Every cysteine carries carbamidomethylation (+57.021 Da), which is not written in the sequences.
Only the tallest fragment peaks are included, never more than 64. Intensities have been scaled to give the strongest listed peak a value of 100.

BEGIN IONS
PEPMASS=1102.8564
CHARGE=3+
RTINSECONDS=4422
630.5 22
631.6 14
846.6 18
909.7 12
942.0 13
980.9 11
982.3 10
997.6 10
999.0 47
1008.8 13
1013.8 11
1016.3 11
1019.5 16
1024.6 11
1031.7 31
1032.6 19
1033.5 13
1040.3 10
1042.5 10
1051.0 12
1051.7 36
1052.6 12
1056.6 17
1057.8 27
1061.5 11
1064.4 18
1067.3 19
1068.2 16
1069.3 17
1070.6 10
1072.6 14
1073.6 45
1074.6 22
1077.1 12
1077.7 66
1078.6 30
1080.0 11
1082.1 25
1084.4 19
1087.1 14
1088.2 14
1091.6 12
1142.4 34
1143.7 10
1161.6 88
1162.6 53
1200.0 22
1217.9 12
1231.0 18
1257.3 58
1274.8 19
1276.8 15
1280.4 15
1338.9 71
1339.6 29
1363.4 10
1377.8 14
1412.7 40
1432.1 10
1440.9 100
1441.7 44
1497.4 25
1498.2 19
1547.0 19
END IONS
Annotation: [(1440.9, "y26++"), (1161.6, "y11"), (1338.9, "y24++"), (1257.3, "y23++"), (1162.6, "y11 isotope"), (1073.6, "b19++"), (1142.4, "y21++"), (1031.7, "y28+++"), (1497.4, "y27++"), (1200.0, "y22++"), (630.5, "y6"), (1274.8, "b23++"), (1547.0, "y28++"), (1231.0, "b22++"), (1064.4, "y10"), (1377.8, "y13"), (942.0, "y25+++"), (1016.3, "b18++"), (1024.6, "b9")]
Top candidate: TLVLGFYDDAPPQDHFLTDPAFSEPAEGTR, near certain, 99%
Mods: none
Formula: C150H216N36O49
Theoretical neutral mass: 3305.5517 Da
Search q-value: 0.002
Measured neutral mass: 3305.547 Da

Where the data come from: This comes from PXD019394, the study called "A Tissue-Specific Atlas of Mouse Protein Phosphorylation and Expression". Taxonomy: Mus musculus. Experimental condition: run type: fraction series; material: brain; extract: whole proteome, in-gel tryptic digest; fraction: 6. Protease: trypsin. The measurements used LTQ Orbitrap as the mass spectrometer and CID for fragmentation. Fragment tolerance: 0.5 m/z.